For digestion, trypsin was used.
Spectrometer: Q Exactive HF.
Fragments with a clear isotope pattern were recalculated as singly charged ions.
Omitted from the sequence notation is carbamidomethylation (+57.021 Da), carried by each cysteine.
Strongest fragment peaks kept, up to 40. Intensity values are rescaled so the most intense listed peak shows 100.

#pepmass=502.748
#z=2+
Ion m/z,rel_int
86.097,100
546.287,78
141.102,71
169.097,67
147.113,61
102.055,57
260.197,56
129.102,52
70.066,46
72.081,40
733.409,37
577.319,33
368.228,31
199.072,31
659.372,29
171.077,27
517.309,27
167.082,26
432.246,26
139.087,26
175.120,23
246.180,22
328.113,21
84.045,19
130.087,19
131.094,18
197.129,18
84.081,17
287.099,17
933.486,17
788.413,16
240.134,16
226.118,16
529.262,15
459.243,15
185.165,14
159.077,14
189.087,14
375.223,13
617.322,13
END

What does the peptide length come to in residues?
9 residues.

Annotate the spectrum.
147.113 y1; 260.197 y2; 375.223 y3; 432.246 y4; 546.287 y5; 659.372 y6; 788.413 y7; 129.102 y1-H2O; 130.087 y1-NH3; 529.262 y5-NH3; 199.072 b2-H2O; 328.113 b3-H2O; 102.055 a1; 189.087 a2; 287.099 internal NGD; 84.045 immonium E-H2O; 84.081 immonium K-NH3; 86.097 immonium L/I

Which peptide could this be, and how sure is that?
ESEINGDLK, 0.99